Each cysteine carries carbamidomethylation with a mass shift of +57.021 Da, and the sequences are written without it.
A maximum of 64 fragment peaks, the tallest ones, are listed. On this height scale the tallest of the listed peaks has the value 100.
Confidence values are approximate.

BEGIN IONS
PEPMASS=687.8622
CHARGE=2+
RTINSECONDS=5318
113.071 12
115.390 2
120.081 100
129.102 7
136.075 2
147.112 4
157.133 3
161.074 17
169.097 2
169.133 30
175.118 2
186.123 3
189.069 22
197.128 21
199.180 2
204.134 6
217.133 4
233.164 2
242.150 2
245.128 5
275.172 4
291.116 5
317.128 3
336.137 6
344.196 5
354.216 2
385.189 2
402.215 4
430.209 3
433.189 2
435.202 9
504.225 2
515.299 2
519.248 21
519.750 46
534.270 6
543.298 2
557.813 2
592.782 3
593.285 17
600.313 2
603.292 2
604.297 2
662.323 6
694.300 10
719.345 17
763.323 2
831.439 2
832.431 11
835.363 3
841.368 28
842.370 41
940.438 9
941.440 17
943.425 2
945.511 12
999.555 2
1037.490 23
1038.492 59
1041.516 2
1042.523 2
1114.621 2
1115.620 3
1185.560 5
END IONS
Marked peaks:
175.118,y1 +R
662.323,y6
719.345,y7 +G
832.431,y8 +I
945.511,y9 +L
1115.620,y11 +GI
189.069,b2 +GM
317.128,b4 +AG
430.209,b5 +I
543.298,b6 +L
161.074,a2
402.215,a5
515.299,a6
242.150,int. AGI
120.081,immonium F
Match: GMAGILIGPGFGER, probability 99%
Mods: none | Elemental formula: C61H99N17O17S | Share of listed intensity explained: 31% | Organism: Bacteroides intestinalis | Precursor neutral mass: 1373.710 Da | Order not shown by the fragments: G1-M2, P9-E13
Another precursor seems to contribute: GMFPVFCVCAGK (2+), giving y1 147.112, y2 204.134, y3 275.172, b3 336.137, b4 433.189, y4 435.202, y5 534.270, y6 694.300, y7 841.368, y8 940.438, y9 1037.490

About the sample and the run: Protease used: trypsin. Which instrument and fragmentation? Orbitrap Exploris 480 and HCD.